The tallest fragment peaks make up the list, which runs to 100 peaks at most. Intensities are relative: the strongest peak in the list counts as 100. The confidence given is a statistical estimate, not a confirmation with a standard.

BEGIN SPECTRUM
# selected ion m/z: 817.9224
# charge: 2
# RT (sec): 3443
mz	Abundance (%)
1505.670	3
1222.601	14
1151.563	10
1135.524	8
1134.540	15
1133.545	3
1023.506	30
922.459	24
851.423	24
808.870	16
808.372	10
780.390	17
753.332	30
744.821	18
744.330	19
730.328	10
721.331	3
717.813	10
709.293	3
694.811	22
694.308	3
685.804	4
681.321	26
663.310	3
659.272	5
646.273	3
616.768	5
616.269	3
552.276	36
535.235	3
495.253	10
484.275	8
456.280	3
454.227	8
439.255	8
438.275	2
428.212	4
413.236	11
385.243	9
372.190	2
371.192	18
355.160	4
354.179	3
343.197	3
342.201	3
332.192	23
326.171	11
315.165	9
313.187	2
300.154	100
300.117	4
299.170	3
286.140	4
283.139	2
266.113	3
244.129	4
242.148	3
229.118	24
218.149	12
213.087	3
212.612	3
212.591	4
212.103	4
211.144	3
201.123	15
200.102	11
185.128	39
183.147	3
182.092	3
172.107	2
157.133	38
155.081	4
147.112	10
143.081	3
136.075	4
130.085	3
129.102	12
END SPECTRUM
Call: ALDLAQTAAVEGYNAK
How sure: firm
Runners-up: none close
Calculated monoisotopic mass: 1633.8312 Da
Precursor mass error: -0.6 ppm
Cleavages seen: 14 of 15
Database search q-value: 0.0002
Neutral mass: 1633.830 Da
Stretches of unproven order: A1-L2
Marked peaks: 129.102 y1-H2O, 130.085 y1-NH3, 136.075 imm(Y), 143.081 internal-AA, 147.112 y1, 157.133 a2, 172.107 internal-AQ-CO, 185.128 b2, 200.102 internal-AQ, 201.123 y2-NH3, 218.149 y2, 229.118 internal-LD, 242.148 internal-AAV, 244.129 internal-TAA, 286.140 internal-VEG, 300.154 b3, 313.187 internal-LAQ, 315.165 y3-NH3, 332.192 y3, 342.201 internal-LDL, 343.197 internal-TAAV, 371.192 internal-AAVE, 385.243 a4, 413.236 b4, 428.212 internal-DLAQ, 456.280 a5, 484.275 b5, 495.253 y4, 552.276 y5, 663.310 y6-H2O, 681.321 y6, 780.390 y7, 851.423 y8, 922.459 y9, 1023.506 y10, 1133.545 y11-H2O, 1134.540 y11-NH3, 1151.563 y11, 1222.601 y12

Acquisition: The sample was prepared from Hyphomicrobium sp. MC8b. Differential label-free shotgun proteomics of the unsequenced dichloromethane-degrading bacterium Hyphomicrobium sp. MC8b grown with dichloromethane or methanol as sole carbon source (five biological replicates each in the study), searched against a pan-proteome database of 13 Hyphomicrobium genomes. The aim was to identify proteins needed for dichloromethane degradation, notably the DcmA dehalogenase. Experimental condition: strain: MC8b; material: cells; medium: mineral minimal medium; time: exponential phase; genome: PRJEB40967. Digestion enzyme: trypsin. Acquired on Q Exactive HF.